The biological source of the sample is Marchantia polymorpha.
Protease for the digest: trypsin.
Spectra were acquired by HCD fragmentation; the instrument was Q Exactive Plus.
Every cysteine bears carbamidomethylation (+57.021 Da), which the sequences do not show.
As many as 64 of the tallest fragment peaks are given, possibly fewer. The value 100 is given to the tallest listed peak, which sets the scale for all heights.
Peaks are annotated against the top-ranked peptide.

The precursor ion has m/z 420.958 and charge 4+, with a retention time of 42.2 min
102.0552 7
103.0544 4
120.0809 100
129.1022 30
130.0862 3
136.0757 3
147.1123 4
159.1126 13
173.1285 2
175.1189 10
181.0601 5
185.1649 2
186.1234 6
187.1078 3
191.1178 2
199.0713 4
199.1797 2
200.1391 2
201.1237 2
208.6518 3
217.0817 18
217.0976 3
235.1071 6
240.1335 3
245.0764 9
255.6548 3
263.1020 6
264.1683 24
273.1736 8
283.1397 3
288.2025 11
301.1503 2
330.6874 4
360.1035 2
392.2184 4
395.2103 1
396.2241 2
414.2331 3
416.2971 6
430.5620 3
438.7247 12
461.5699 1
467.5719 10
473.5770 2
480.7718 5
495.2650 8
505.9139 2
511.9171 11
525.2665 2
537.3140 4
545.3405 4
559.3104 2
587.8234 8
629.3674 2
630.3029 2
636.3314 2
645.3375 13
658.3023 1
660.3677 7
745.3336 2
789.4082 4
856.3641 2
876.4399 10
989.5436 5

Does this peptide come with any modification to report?
No modification to report.

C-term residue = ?
Arginine (R)

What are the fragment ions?
- imm. E, 102.0552
- imm. F, 120.0809
- internal-LS-CO, 173.1285
- y1, 175.1189
- internal-GK, 186.1234
- internal-SE-H2O, 199.0713
- y3-NH3 2+, 200.1391
- internal-LS, 201.1237
- y3 2+, 208.6518
- internal-SE, 217.0817
- a2, 235.1071
- internal-DE, 245.0764
- b2, 263.1020
- y4-H2O 2+, 264.1683
- y4 2+, 273.1736
- y2, 288.2025
- internal-DGK, 301.1503
- y5 2+, 330.6874
- internal-DED, 360.1035
- y10 3+, 392.2184
- y6 2+, 395.2103
- internal-DGKL, 414.2331
- y3, 416.2971
- y11 3+, 430.5620
- y7 2+, 438.7247
- y12 3+, 473.5770
- y8 2+, 495.2650
- y13 3+, 511.9171
- y4, 545.3405
- y9 2+, 559.3104
- y10 2+, 587.8234
- y11-H2O 2+, 636.3314
- y11 2+, 645.3375
- y5, 660.3677
- b13-NH3 2+, 745.3336
- y6, 789.4082
- y7, 876.4399

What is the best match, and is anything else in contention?
FDEDGKLSEDEKIR
Est. probability: 99%
Could also be: none